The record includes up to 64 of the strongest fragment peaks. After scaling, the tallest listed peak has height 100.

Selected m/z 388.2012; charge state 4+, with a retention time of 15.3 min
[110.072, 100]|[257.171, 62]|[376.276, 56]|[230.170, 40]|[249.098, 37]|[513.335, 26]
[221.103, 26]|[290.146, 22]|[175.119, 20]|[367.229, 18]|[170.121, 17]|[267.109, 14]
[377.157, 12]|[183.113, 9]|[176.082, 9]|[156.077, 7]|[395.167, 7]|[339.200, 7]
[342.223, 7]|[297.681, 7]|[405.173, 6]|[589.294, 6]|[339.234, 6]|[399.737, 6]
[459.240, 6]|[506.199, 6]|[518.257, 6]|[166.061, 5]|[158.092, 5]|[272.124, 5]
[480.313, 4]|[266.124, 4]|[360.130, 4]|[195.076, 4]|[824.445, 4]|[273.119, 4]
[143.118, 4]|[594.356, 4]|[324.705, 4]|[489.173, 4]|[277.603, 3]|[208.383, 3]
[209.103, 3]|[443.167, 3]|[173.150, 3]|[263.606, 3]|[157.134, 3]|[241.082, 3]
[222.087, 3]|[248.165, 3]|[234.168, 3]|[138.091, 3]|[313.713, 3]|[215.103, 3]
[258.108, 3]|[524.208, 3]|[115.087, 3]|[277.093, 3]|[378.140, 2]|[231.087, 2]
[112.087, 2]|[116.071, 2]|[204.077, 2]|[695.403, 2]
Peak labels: 376.276 = y1 +K(tmt), 513.335 = y2 +H, 257.171 = y2 2+, 313.713 = y3 2+ +L, 342.223 = y4 2+ +G, 399.737 = y5 2+ +D, 267.109 = b2 +EH, 395.167 = b3 +Q, 524.208 = b4 +E, 249.098 = b2-H2O, 377.157 = b3-H2O, 378.140 = b3-NH3, 506.199 = b4-H2O, 215.103 = internal-VD, 258.108 = internal-QE, 266.124 = internal-HQ, 272.124 = internal-VDG, 110.072 = H immonium, 230.170 = whole tag
Best candidate: EHQEEVDGLHK(tmt), 99%
PTMs: a TMT 6/10/11-plex tag on K11
Calculated monoisotopic mass: 1548.7735 Da
Mass error: +1.4 ppm
Intensity explained: 59%
Backbone bonds with an ion: 8 of 10
Source protein: Keratin, type I cytoskeletal 20 (KRT20, P35900)
Position in protein: 207-217
Taxon: Homo sapiens
Neutral mass: 1548.776 Da
Order taken from the database: E1-H2, E5-V6

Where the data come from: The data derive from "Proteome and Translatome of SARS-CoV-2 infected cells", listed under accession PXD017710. The sample was prepared from Homo sapiens. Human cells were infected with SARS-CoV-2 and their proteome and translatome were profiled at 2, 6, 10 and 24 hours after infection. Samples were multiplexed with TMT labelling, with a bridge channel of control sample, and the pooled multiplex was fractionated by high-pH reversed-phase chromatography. Experimental condition: run type: fraction series; material: cells; fraction: 1. Cleaved with trypsin. The spectra come from Q Exactive HF, and fragmentation was by HCD.